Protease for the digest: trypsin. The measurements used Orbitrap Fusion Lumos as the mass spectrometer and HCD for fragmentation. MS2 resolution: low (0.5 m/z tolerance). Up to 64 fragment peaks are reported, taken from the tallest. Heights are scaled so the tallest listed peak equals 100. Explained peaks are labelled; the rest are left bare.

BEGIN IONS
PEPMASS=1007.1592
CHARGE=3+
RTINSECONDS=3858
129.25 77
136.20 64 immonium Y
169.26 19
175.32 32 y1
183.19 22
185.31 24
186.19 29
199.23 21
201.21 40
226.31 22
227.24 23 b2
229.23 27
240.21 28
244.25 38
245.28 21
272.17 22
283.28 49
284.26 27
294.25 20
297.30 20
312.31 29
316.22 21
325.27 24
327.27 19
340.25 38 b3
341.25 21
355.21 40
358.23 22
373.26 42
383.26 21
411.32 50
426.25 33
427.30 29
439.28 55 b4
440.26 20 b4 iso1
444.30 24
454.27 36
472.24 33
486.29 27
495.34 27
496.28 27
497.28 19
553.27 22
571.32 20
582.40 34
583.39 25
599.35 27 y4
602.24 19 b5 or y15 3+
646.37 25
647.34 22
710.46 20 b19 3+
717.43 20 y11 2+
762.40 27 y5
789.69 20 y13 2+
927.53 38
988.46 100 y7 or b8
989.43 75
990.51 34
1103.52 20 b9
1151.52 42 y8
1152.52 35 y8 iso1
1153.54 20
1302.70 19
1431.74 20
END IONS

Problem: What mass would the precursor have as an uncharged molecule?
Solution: 3018.456 Da; that is (m/z − 1.00728) times 3.

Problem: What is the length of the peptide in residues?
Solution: 25 residues.

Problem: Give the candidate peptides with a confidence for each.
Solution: [Gln->pyro-Glu]-QDLVYEKEDLLISGPGKYPEYNFYR - high, 99%

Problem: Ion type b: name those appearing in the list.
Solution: b2, b3, b4, b9 and b19.

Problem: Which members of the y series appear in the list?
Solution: y1, y4, y5, y8, y11 and y13.

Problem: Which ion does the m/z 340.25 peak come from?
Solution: mz=340.25; ion=b3; description=the first 3 residues (QDL), charge 1+